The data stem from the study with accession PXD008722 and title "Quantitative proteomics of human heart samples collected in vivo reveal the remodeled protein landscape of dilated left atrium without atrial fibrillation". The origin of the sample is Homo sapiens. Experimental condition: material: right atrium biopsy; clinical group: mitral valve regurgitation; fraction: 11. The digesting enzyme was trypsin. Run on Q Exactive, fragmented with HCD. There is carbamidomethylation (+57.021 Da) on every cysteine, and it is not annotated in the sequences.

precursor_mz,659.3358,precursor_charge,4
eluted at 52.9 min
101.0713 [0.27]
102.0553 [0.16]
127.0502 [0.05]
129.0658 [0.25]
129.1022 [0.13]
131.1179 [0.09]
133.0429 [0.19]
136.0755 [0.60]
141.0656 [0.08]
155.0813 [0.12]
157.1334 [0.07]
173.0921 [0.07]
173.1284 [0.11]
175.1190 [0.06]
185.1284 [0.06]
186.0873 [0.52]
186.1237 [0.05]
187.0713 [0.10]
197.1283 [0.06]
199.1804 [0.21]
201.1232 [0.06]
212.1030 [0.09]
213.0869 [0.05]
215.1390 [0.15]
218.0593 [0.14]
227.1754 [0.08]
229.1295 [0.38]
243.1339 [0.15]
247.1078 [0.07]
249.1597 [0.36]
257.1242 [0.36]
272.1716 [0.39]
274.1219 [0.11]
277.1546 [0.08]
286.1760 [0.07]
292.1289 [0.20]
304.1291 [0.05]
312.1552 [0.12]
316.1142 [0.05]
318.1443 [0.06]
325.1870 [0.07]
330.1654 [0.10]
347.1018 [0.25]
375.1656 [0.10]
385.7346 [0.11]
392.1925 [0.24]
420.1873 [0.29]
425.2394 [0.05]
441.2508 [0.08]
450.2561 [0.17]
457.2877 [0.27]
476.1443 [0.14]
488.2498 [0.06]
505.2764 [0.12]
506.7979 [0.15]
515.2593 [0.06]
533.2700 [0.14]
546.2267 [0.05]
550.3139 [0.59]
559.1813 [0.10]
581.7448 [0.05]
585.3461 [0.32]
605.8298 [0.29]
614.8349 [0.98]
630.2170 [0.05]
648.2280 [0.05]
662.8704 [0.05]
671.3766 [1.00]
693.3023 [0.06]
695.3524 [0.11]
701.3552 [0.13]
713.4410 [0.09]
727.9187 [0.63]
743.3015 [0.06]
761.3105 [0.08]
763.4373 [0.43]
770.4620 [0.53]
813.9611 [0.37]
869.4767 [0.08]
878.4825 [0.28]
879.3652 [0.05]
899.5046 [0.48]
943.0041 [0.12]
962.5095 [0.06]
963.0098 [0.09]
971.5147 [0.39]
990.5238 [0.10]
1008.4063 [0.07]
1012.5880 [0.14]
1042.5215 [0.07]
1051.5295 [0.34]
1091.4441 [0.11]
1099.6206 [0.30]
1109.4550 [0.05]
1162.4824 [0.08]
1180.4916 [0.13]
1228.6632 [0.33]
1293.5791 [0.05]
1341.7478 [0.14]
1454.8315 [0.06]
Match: GAGAYICGEETALIESIEGKQGKPR (confident)
Mods: only the fixed ones | Formula: C112H184N32O39S | Calculated monoisotopic mass: 2633.3119 Da | Precursor error: +0.8 ppm | Explained intensity: 91% | Bond coverage: 22 of 24 | Protein's organism: Homo sapiens
What each peak is:
101.0713  a2
102.0553  immonium E
129.0658  b2
133.0429  immonium C(cam)
136.0755  immonium Y
155.0813  int TA-H2O
157.1334  int AL-CO
173.0921  int TA
173.1284  int SI-CO
175.1190  y1
185.1284  int AL
186.0873  b3
186.1237  int GK
187.0713  int GE
199.1804  int LI-CO
201.1232  int SI
215.1390  int IE-CO
218.0593  int CG
227.1754  int LI
229.1295  a4
243.1339  int IE
249.1597  int YI-CO
257.1242  b4
272.1716  y2
274.1219  int IC
277.1546  int YI
286.1760  int TAL
292.1289  int GAY
312.1552  int IES-H2O
316.1142  int GEE
330.1654  int IES
347.1018  int CGE
385.7346  y7(2+)
392.1925  a5
420.1873  b5
441.2508  y8-H2O(2+)
450.2561  y8(2+)
457.2877  y4
476.1443  int CGEE
505.2764  a6
506.7979  y9(2+)
515.2593  b6-H2O
533.2700  b6
550.3139  y10(2+)
585.3461  y5
605.8298  y11-H2O(2+)
614.8349  y11(2+)
662.8704  y12-NH3(2+)
671.3766  y12(2+)
693.3023  b7
701.3552  y19(3+)
713.4410  y6
727.9187  y13(2+)
763.4373  y14(2+)
770.4620  y7
813.9611  y15(2+)
869.4767  y16-H2O(2+)
878.4825  y16(2+)
879.3652  b9
899.5046  y8
943.0041  y17(2+)
962.5095  y18-H2O(2+)
963.0098  y18-NH3(2+)
971.5147  y18(2+)
1008.4063  b10
1012.5880  y9
1042.5215  y19-H2O(2+)
1051.5295  y19(2+)
1091.4441  b11-H2O
1099.6206  y10
1109.4550  b11
1162.4824  b12-H2O
1180.4916  b12
1228.6632  y11
1293.5791  b13
1341.7478  y12
1454.8315  y13